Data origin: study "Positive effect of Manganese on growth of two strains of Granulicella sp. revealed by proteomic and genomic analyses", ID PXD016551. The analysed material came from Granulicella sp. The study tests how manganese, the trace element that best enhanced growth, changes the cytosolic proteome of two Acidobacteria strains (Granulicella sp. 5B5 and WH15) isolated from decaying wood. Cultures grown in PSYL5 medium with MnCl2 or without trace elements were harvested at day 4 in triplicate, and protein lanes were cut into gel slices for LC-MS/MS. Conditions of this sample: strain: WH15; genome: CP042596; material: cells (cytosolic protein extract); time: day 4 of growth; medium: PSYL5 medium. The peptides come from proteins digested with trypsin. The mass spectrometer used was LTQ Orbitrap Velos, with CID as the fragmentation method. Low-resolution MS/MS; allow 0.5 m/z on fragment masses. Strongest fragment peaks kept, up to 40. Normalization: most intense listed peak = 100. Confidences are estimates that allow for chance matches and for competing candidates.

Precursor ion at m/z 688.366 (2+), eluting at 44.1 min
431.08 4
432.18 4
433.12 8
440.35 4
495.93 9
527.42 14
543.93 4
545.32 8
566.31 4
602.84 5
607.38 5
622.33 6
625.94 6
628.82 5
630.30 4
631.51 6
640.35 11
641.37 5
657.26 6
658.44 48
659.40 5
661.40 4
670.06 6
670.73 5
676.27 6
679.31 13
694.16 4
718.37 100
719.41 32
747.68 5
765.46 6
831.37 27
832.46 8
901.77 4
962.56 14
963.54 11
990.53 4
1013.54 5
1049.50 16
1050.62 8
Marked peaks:
- y8+, 718.37
- b7+, 658.44
- y8+ isotope, 719.41
- y9+, 831.37
- y11+, 1049.50
- y10+, 962.56
- b6-H2O+, 527.42
- precursor-H2O++, 679.31
- y10+ isotope, 963.54
- b7-H2O+, 640.35
- b6+, 545.32
- y11+ isotope, 1050.62
- y9+ isotope, 832.46
- b7-H2O+ isotope, 641.37
- b7+ isotope, 659.40
Proposed peptide: AAALSMIPSSTGAAK - 90%
Formula: C58H102N16O20S; Theoretical neutral mass: 1374.7177 Da; Explained intensity: 72%; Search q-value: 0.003; Neutral mass: 1374.717 Da